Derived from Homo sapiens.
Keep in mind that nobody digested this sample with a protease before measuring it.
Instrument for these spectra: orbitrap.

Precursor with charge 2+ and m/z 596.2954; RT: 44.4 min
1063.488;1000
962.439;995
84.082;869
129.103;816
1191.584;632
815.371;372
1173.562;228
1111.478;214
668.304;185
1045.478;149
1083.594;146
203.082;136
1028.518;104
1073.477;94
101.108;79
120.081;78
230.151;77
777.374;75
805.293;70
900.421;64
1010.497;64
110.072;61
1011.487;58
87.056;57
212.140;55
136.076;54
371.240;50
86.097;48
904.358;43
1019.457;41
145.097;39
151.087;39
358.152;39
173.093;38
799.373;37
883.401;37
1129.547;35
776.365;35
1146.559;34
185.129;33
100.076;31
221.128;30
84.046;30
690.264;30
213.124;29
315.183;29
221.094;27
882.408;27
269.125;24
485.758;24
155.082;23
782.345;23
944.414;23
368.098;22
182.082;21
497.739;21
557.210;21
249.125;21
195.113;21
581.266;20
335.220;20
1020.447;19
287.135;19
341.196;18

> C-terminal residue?
Tyrosine (Y).

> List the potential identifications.
KTFFSRENY
Posterior probability: 99%

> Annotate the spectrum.
1063.488 → y8
962.439 → y7
84.082 → imm K-NH3
1191.584 → parent
815.371 → y6
668.304 → y5
1045.478 → y8-H2O
101.108 → a1
120.081 → imm F
230.151 → b2
87.056 → imm N
212.140 → b2-H2O
136.076 → imm Y
221.128 → int. TF-CO
84.046 → imm E-H2O
213.124 → b2-NH3
182.082 → y1
249.125 → int. TF
581.266 → y4